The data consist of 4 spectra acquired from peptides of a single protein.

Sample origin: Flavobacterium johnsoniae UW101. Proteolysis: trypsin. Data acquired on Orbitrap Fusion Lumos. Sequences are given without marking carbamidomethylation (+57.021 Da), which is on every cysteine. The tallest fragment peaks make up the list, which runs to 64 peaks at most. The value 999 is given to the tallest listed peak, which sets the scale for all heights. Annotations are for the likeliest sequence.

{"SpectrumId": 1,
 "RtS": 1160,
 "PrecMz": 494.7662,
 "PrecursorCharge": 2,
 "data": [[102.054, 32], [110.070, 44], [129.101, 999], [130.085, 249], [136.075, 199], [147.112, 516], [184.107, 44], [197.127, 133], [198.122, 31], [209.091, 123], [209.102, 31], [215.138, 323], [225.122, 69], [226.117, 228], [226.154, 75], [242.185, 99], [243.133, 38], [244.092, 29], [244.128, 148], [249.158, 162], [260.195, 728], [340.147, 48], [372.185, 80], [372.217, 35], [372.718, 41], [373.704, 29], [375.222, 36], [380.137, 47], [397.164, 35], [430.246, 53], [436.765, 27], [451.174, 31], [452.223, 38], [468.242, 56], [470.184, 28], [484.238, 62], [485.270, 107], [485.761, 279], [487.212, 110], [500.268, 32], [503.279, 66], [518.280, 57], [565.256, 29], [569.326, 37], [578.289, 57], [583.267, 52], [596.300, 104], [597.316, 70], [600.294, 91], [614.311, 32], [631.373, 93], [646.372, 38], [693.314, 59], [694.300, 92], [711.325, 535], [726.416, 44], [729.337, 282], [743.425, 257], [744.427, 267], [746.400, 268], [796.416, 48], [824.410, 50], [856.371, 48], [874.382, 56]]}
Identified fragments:
129.101,y1-H2O
260.195,y2
711.325,b6-H2O
147.112,y1
215.138,a2
729.337,b6
485.761,prec-H2O²⁺
746.400,y6
130.085,y1-NH3
244.128,internal DK
487.212,internal DKQD
485.270,y4-H2O
596.300,b5-H2O
242.185,y2-H2O
631.373,y5
372.185,internal DKQ
225.122,b2-H2O
503.279,y4
468.242,b4-H2O
430.246,y7²⁺
824.410,b7-H2O
340.147,b3-H2O
243.133,b2
375.222,y3
614.311,b5
102.054,a1
373.704,y6²⁺
244.092,internal QD
Likeliest peptide: ELDKQDIK - 99%

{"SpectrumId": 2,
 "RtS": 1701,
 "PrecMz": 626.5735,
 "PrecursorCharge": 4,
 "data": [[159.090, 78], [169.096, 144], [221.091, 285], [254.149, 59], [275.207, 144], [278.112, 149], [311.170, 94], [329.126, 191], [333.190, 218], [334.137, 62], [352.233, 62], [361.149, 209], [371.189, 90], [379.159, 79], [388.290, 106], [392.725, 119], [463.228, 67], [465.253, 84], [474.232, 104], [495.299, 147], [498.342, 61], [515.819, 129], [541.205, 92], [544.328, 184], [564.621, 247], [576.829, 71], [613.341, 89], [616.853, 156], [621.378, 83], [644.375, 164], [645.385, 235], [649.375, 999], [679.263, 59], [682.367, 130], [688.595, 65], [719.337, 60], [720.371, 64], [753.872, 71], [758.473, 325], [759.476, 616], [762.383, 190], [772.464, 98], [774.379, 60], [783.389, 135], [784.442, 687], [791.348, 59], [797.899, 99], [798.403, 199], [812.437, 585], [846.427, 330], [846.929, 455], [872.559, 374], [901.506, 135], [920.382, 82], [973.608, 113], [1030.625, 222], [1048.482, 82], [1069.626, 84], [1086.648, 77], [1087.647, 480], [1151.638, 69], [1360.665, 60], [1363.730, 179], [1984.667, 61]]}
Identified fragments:
649.375,b7
784.442,a8
812.437,b8
846.929,y14²⁺+i
846.427,y14²⁺
564.621,y14³⁺
333.190,y2
329.126,internal PAC
762.383,y12²⁺
1363.730,y11
644.375,y5
495.299,b5
901.506,y7
682.367,y11²⁺
797.899,y13²⁺
772.464,y6
541.205,internal PACPD
621.378,a7
159.090,immonium W
753.872,y12-NH3²⁺
463.228,internal PDHL
Likeliest peptide: GIRPAPGYPACPDHLEKPTIWK - 99%
Probably mixed in: YGGTILEQLKK [z=2] - b2 221.091, y2 275.207, b3 278.112, b4 379.159, y3 388.290, y5 645.385, y6 758.473, y10 1086.648

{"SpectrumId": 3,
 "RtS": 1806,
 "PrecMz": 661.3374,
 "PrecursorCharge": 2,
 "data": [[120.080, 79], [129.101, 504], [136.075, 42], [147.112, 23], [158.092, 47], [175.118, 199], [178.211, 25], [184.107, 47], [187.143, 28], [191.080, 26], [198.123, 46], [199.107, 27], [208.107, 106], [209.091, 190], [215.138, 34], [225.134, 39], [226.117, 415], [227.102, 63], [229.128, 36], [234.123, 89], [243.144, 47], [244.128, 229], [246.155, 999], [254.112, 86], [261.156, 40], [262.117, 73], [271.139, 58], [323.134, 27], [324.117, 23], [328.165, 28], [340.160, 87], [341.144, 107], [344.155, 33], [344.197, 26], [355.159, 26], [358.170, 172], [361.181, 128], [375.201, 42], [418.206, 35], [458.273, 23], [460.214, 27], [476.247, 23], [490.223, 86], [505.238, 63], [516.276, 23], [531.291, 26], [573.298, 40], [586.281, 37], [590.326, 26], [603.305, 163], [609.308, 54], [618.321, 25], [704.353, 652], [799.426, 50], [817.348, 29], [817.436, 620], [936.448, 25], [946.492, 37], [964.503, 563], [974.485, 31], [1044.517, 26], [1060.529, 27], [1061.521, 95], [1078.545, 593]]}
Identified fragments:
246.155,y2
704.353,y6
817.436,y7
1078.545,y9
964.503,y8
226.117,b2-H2O
244.128,b2
175.118,y1
358.170,b3
603.305,y5
361.181,y3
341.144,b3-NH3
1061.521,y9-NH3
234.123,internal NF-CO
340.160,b3-H2O
490.223,y4
120.080,immonium F
262.117,internal NF
505.238,b4
227.102,b2-NH3
799.426,y7-H2O
243.144,internal KN
158.092,y1-NH3
375.201,internal NFL
261.156,internal FL
946.492,y8-H2O
586.281,y5-NH3
229.128,y2-NH3
215.138,internal LT
344.155,y3-NH3
187.143,internal LT-CO
1060.529,y9-H2O
590.326,a5
618.321,b5
476.247,internal NFLT
Likeliest peptide: DKNFLTIEDAR - 99%

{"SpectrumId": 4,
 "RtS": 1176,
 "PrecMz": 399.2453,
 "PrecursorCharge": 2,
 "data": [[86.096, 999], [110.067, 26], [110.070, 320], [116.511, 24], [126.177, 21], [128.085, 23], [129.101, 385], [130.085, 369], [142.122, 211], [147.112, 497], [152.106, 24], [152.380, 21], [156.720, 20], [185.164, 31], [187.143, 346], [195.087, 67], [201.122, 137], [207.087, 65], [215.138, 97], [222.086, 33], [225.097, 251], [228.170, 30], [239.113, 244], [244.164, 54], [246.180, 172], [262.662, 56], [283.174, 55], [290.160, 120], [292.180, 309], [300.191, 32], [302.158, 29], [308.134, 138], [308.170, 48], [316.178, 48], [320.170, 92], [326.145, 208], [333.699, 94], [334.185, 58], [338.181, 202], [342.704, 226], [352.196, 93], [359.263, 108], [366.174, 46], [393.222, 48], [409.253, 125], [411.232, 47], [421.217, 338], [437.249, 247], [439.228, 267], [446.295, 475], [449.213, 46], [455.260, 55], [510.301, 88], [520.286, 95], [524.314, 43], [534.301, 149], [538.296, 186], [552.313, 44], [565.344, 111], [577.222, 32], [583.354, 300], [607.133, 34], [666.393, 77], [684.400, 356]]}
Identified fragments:
86.096,immonium L/I
147.112,y1
446.295,y4
129.101,y1-H2O
130.085,y1-NH3
684.400,y6
187.143,a2
421.217,b4-H2O
110.070,immonium H
292.180,y5²⁺
583.354,y5
439.228,b4
225.097,internal HS
437.249,internal HSLV
239.113,internal TH
342.704,y6²⁺
326.145,internal THS
338.181,internal HSL
246.180,y2
534.301,b5-H2O
308.134,internal THS-H2O
201.122,internal SL
565.344,y5-H2O
359.263,y3
215.138,b2
333.699,y6-H2O²⁺
352.196,b3
320.170,internal HSL-H2O
666.393,y6-H2O
207.087,internal HS-H2O
334.185,b3-H2O
283.174,y5-H2O²⁺
411.232,a4
552.313,b5
524.314,a5
300.191,internal SLV
228.170,y2-H2O
Likeliest peptide: ITHSLVK - 99%

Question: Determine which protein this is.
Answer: Methionine synthase (Fjoh_1510, A5FJS4).

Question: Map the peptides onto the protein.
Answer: ITHSLVK (329-335), ELDKQDIK (488-495), DKNFLTIEDAR (567-577), GIRPAPGYPACPDHLEKPTIWK (799-820).

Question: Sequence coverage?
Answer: Sequence coverage is 5% (48 of 891 residues).